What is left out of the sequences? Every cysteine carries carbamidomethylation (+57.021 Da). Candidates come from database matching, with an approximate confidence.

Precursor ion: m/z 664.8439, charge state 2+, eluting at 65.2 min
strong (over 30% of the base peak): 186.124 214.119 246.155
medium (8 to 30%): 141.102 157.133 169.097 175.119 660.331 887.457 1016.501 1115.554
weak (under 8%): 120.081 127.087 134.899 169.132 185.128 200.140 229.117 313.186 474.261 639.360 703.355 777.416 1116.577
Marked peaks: {"175.119": "y1 +R", "246.155": "y2 +A", "474.261": "y4 +ID", "660.331": "y6 +GE", "887.457": "y8 +NL", "1016.501": "y9 +E", "214.119": "b2 +NV", "313.186": "b3 +V", "186.124": "a2", "229.117": "int. VE"}
Likeliest peptide: NVVENLGEIDAR - secure, 99%
Modifications: none
Elemental formula: C55H93N17O21
Monoisotopic mass: 1327.6732 Da
Precursor error: +0.0 ppm
Matched intensity: 69%
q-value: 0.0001
Measured neutral mass: 1327.673 Da
Order taken from the database: N1-V2, N5-L6, G7-E8, I9-D10

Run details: The sample derives from Microbacterium sp. LEw-1055. Proteins separated by SDS-PAGE, bands sliced and digested with trypsin; peptides analysed by nanoLC-MS/MS on a Q Exactive HF with a 180-min gradient. Proteolytic enzyme: trypsin. The mass spectrometer was Q Exactive HF.